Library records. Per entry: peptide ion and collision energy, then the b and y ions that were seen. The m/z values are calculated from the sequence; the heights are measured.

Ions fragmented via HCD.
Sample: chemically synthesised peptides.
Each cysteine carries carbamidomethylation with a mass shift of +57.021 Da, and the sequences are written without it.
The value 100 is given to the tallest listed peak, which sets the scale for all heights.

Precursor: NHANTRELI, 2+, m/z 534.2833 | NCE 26
```
132.102=3% "y_1"
245.186=2% "y_2"
252.109=71% "b_2"
323.146=17% "b_3"
347.673=1% "b_6^2"
412.194=10% "b_7^2"
437.189=4% "b_4"
468.736=42% "b_8^2"
477.262=50% "y_8^2"
530.330=2% "y_4"
538.237=1% "b_5"
631.377=7% "y_5"
694.338=2% "b_6"
745.420=36% "y_6"
816.457=100% "y_7"
823.381=3% "b_7"
936.465=3% "b_8"
```

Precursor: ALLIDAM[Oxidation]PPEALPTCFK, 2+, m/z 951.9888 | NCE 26
```
147.113=1% "y_1"
185.128=7% "b_2"
294.181=1% "y_2"
298.213=23% "b_3"
411.297=4% "b_4"
454.212=2% "y_3"
526.324=4% "b_5"
555.260=1% "y_4"
580.294=10% "y_10^2"
597.361=10% "b_6"
652.312=33% "y_5"
653.812=2% "y_11^2"
744.396=19% "b_7"
765.396=6% "y_6"
803.386=3% "y_14^2"
836.433=4% "y_7"
859.928=1% "y_15^2"
965.476=1% "y_8"
1062.529=7% "y_9"
1067.544=1% "b_10"
1138.581=2% "b_11"
1159.582=100% "y_10"
1251.665=3% "b_12"
1306.617=9% "y_11"
1377.654=5% "y_12"
1492.681=6% "y_13"
1605.765=1% "y_14"
```

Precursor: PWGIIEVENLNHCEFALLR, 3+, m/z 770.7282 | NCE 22
```
175.119=4% "y_1"
284.139=49% "b_2"
341.161=13% "b_3"
454.245=26% "b_4"
567.329=11% "b_5"
693.851=6% "y_11^2"
696.372=5% "b_6"
758.372=14% "y_12^2"
807.906=9% "y_13^2"
872.428=23% "y_14^2"
928.970=50% "y_15^2"
985.512=11% "y_16^2"
1014.023=100% "y_17^2"
1107.062=19% "y_18^2"
```

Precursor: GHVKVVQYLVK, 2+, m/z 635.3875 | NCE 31
```
147.113=20% "y_1"
195.088=100% "b_2"
246.181=19% "y_2"
294.156=50% "b_3"
310.698=1% "b_6^2"
359.265=5% "y_3"
374.727=2% "b_7^2"
375.231=1% "y_6^2"
422.251=6% "b_4"
424.766=1% "y_7^2"
456.259=13% "b_8^2"
488.813=1% "y_8^2"
512.801=9% "b_9^2"
521.319=12% "b_5"
522.329=11% "y_4"
538.347=3% "y_9^2"
562.335=2% "b_10^2"
606.877=4% "y_10^2"
620.388=6% "b_6"
650.387=6% "y_5"
748.446=6% "b_7"
749.456=16% "y_6"
848.524=18% "y_7"
911.510=9% "b_8"
976.619=30% "y_8"
1024.594=10% "b_9"
1075.687=18% "y_9"
1123.662=5% "b_10"
```

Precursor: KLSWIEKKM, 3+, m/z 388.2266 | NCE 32
```
150.058=23% "y_1"
203.628=3% "y_3^2"
242.186=9% "b_2"
268.149=2% "y_4^2"
278.153=100% "y_2"
324.691=7% "y_5^2"
329.218=9% "b_3"
406.248=54% "y_3"
417.731=16% "y_6^2"
461.247=26% "y_7^2"
507.311=2% "b_8^2"
515.298=36% "b_4"
517.789=15% "y_8^2"
535.291=65% "y_4"
628.382=3% "b_5"
648.375=43% "y_5"
757.424=4% "b_6"
834.454=15% "y_6"
885.519=5% "b_7"
921.486=17% "y_7"
```

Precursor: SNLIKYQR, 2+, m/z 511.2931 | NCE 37
```
175.119=16% "y_1"
202.082=100% "b_2"
297.672=5% "y_4^2"
303.178=8% "y_2"
315.166=29% "b_3"
354.214=4% "y_5^2"
410.756=5% "y_6^2"
428.250=1% "b_4"
466.241=40% "y_3"
467.777=4% "y_7^2"
594.336=83% "y_4"
707.420=60% "y_5"
820.504=22% "y_6"
934.547=1% "y_7"
```

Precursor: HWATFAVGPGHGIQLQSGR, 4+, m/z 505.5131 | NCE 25
```
232.140=1% "y_2"
319.172=9% "y_3"
324.146=4% "b_2"
357.672=10% "b_6^2"
383.876=4% "y_11^3"
395.183=1% "b_3"
402.883=3% "y_12^3"
407.206=3% "b_7^2"
435.716=1% "b_8^2"
435.906=3% "y_13^3"
447.231=13% "y_4"
496.230=8% "b_4"
498.273=8% "y_9^2"
526.783=3% "y_10^2"
560.315=9% "y_5"
575.310=43% "y_11^2"
603.821=100% "y_12^2"
609.794=1% "b_12^2"
643.299=25% "b_5"
653.355=40% "y_13^2"
666.336=5% "b_13^2"
688.374=4% "y_6"
688.873=10% "y_14^2"
714.336=49% "b_6"
730.365=9% "b_14^2"
762.408=1% "y_15^2"
786.907=1% "b_15^2"
801.458=1% "y_7"
813.404=4% "b_7"
858.479=8% "y_8"
995.538=1% "y_9"
```

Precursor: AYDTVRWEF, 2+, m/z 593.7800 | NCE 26
```
166.086=20% "y_1"
235.108=27% "b_2"
295.129=2% "y_2"
350.135=13% "b_3"
446.719=1% "b_7^2"
451.182=6% "b_4"
476.730=1% "y_7^2"
481.208=2% "y_3"
511.241=6% "b_8^2"
550.251=1% "b_5"
558.261=4% "y_8^2"
637.309=18% "y_4"
706.352=10% "b_6"
736.378=16% "y_5"
837.425=29% "y_6"
892.431=10% "b_7"
952.452=100% "y_7"
1021.474=25% "b_8"
1115.516=3% "y_8"
```

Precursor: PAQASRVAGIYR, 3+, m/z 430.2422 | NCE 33
```
169.097=21% "b_2"
175.119=23% "y_1"
297.156=6% "b_3"
338.182=3% "y_2"
461.267=4% "y_8^2"
496.785=24% "y_9^2"
560.815=53% "y_10^2"
579.325=13% "y_5"
596.333=100% "y_11^2"
```

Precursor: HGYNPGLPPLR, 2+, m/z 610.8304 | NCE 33
```
175.119=17% "y_1"
195.088=73% "b_2"
288.203=1% "y_2"
313.638=1% "b_6^2"
358.151=26% "b_3"
370.180=1% "b_7^2"
375.237=4% "y_7^2"
385.256=5% "y_3"
418.706=1% "b_8^2"
432.259=1% "y_8^2"
472.194=42% "b_4"
482.309=62% "y_4"
569.247=3% "b_5"
595.393=5% "y_5"
626.268=5% "b_6"
652.414=12% "y_6"
739.352=23% "b_7"
749.467=100% "y_7"
836.405=1% "b_8"
863.510=41% "y_8"
933.458=1% "b_9"
1026.573=44% "y_9"
1046.542=2% "b_10"
1083.595=70% "y_10"
```

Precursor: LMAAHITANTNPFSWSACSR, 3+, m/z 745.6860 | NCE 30
```
175.119=6% "y_1"
245.132=22% "b_2"
262.151=7% "y_2"
316.169=2% "b_3"
405.221=1% "b_8^2"
422.182=14% "y_3"
462.242=2% "b_9^2"
493.219=35% "y_4"
500.719=1% "y_8^2"
512.766=5% "b_10^2"
524.265=16% "b_5"
549.245=29% "y_9^2"
569.787=5% "b_11^2"
580.251=67% "y_5"
606.267=1% "y_10^2"
618.314=2% "b_12^2"
637.349=23% "b_6"
735.364=2% "b_14^2"
738.397=11% "b_7"
749.331=2% "y_13^2"
766.330=55% "y_6"
809.434=14% "b_8"
853.362=100% "y_7"
923.477=18% "b_9"
1000.431=32% "y_8"
1024.524=11% "b_10"
1097.483=71% "y_9"
1138.567=35% "b_11"
1211.526=5% "y_10"
```

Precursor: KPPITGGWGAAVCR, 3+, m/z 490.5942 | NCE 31
```
175.119=11% "y_1"
217.613=4% "y_3^2"
226.155=5% "b_2"
253.131=10% "y_4^2"
288.650=3% "y_5^2"
317.160=2% "y_6^2"
335.150=31% "y_2"
419.235=3% "b_8^2"
434.218=61% "y_3"
436.292=5% "b_4"
447.745=6% "b_9^2"
483.264=2% "b_10^2"
505.255=100% "y_4"
537.340=4% "b_5"
576.292=37% "y_5"
594.361=4% "b_6"
622.814=1% "y_12^2"
633.314=92% "y_6"
651.382=35% "b_7"
671.340=2% "y_13^2"
837.462=15% "b_8"
894.483=25% "b_9"
933.436=1% "y_9"
965.520=9% "b_10"
1034.484=1% "y_10"
1036.557=3% "b_11"
```

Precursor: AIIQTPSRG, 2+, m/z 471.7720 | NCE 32
```
185.128=45% "b_2"
208.616=5% "y_4^2"
232.140=1% "y_2"
259.140=1% "y_5^2"
298.213=7% "b_3"
319.172=2% "y_3"
323.169=2% "y_6^2"
379.711=3% "y_7^2"
416.225=55% "y_4"
426.271=1% "b_4"
517.273=90% "y_5"
527.319=1% "b_5"
645.331=100% "y_6"
758.416=80% "y_7"
871.500=1% "y_8"
```

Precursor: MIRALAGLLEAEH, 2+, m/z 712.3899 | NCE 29
```
156.077=100% "y_1"
285.119=17% "y_2"
356.156=15% "y_3"
401.233=4% "b_3"
413.752=6% "b_8^2"
470.294=7% "b_9^2"
485.199=8% "y_4"
534.815=9% "b_10^2"
570.334=4% "b_11^2"
585.354=2% "b_5"
598.283=5% "y_5"
656.391=5% "b_6"
713.413=4% "b_7"
768.389=4% "y_7"
826.497=19% "b_8"
839.426=3% "y_8"
939.581=12% "b_9"
952.510=2% "y_9"
1023.547=2% "y_10"
1068.623=24% "b_10"
1139.661=18% "b_11"
1268.703=64% "b_12"
```